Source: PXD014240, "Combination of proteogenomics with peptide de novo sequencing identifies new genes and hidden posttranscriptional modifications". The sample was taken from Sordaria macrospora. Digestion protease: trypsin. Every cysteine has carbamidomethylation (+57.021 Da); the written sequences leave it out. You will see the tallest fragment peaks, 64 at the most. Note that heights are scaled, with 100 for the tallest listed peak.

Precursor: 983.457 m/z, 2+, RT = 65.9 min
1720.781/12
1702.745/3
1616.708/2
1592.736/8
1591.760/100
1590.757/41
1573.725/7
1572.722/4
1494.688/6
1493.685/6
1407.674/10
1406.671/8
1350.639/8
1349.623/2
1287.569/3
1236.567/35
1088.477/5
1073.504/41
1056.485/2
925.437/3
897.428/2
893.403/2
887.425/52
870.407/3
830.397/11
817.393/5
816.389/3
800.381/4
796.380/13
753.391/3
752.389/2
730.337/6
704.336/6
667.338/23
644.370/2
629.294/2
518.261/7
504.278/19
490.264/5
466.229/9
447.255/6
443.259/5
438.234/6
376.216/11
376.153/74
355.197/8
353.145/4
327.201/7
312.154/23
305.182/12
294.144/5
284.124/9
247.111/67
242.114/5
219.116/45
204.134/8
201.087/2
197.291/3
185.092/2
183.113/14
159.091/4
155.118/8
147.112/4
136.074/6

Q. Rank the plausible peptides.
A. M(+15.99)VEPSGLYWGYYGAATGK
Confidence in the match: secure, 99%

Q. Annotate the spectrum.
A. immonium Y at 136.074; y1 at 147.112; immonium W at 159.091; b2-CH4SO at 183.113; int. PS at 185.092; y2 at 204.134; a2 at 219.116; int. PSG at 242.114; b2 at 247.111; y3 at 305.182; b3-CH4SO at 312.154; int. PSGL at 355.197; b3 at 376.153; y4 at 376.216; y5 at 447.255; y6 at 504.278; int. PSGLY at 518.261; y7 at 667.338; int. PSGLYW at 704.336; b7 at 730.337; y8 at 830.397; y9 at 887.425; b8 at 893.403; y10-NH3 at 1056.485; y10 at 1073.504; y11 at 1236.567; y13 at 1406.671; y13 isotope at 1407.674; y15-NH3 at 1573.725; y15 at 1590.757

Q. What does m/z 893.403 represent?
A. The m/z 893.403 peak is b8, meaning the first 8 residues (MVEPSGLY), charge 1+.

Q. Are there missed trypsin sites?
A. None present.